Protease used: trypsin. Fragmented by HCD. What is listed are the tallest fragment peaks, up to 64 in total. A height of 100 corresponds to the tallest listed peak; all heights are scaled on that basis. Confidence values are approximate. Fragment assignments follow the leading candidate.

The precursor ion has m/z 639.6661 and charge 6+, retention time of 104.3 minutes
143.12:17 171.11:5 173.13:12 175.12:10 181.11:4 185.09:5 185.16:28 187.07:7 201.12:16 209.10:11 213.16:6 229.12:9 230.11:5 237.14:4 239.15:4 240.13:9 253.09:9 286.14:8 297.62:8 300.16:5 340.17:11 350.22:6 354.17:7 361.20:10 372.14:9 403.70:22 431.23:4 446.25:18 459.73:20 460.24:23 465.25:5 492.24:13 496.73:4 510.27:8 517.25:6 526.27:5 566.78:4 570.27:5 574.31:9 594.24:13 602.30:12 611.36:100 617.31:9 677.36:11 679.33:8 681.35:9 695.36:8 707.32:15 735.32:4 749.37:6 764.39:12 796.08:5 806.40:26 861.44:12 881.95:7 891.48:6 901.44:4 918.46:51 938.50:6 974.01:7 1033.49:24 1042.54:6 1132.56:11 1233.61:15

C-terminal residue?
Arginine, R.

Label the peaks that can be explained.
- y8, 918.46
- a2, 185.16
- b7, 806.40
- y9, 1033.49
- b8^2+, 460.24
- b7^2+, 403.70
- y8^2+, 459.73
- internal GI-28, 143.12
- internal TV, 201.12
- y11, 1233.61
- y3, 492.24
- y7, 861.44
- b5, 602.30
- y6, 764.39
- internal TV-28, 173.13
- y5, 677.36
- internal HA, 209.10
- y10, 1132.56
- y1, 175.12
- y2, 361.20
- internal HD, 253.09
- y11^2+, 617.31
- a5, 574.31
- y12^2+, 681.35
- internal VE, 229.12
- internal VEG, 286.14
- y19^3+, 695.36
- y18^2+, 974.01
- internal EG, 187.07
- y16^2+, 881.95
- y9^2+, 517.25
- b6, 749.37
- y19^2+, 1042.54
- y17^2+, 938.50
- b3, 350.22
- b2, 213.16
- b4, 465.25
- internal GI, 171.11
- internal PS, 185.09
- internal EGL, 300.16
- internal TQ, 230.11
- y7^2+, 431.23
- internal VH, 237.14
- y8-17, 901.44
- y10^2+, 566.78
- internal HA-28, 181.11

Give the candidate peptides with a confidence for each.
VIHDHFGIVEGLMTTVHAITATQKTVDGPSGKMWR [99%]

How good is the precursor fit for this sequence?
-0.6 ppm, based on a calculated m/z of 639.6665.

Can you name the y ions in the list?
y1, y2, y3, y5, y6, y7, y8, y9, y10, y11, y12, y16, y17, y18 and y19.